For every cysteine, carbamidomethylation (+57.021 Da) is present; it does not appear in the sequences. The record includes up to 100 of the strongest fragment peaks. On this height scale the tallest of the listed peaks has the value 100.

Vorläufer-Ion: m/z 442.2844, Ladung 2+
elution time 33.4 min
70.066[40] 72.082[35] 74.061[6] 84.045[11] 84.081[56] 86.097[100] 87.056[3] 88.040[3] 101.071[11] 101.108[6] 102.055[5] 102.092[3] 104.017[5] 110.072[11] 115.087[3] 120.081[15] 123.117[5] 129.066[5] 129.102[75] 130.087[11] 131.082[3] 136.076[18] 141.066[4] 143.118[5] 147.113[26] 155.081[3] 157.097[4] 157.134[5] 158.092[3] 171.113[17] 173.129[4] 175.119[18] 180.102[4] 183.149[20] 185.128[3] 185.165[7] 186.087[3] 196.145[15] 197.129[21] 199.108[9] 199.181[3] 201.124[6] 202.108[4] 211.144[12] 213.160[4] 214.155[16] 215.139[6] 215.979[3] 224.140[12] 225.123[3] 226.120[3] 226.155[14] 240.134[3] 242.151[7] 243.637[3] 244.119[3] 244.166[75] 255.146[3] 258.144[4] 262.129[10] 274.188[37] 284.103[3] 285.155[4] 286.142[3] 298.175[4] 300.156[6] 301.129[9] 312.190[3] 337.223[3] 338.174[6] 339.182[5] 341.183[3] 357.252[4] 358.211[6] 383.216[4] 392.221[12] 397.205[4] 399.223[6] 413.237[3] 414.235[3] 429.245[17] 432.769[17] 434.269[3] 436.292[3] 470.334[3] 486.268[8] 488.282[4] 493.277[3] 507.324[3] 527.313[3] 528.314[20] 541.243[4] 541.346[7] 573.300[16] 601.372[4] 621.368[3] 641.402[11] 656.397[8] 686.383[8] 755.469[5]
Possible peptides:
  KVADILPK (confidence 99%)
Mods: none; Monoisotopic mass: 882.5539 Da; Bond coverage: 6 of 7; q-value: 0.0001; Neutral mass: 882.554 Da
Peak labels:
immonium L/I 86.097
y2+ 244.166
y1-H2O+ 129.102
immonium K-NH3 84.081
immonium P 70.066
immonium V 72.082
y1+ 147.113
y2-H2O+ 226.155
b2-NH3+ 211.144
y1-NH3+ 130.087
b4-NH3++ 199.108
y6+ 656.397
internal VADI 399.223
internal ADI 300.156
a1+ 101.108
y7+ 755.469
y3+ 357.252
b4-NH3+ 397.205
internal VAD 286.142
internal ADIL 413.237
b6-NH3++ 312.190
b4+ 414.235
b5+ 527.313
y4+ 470.334
immonium D 88.040

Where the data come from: Proteolysis was carried out with trypsin. Instrument: Q Exactive HF-X (fragmentation by HCD).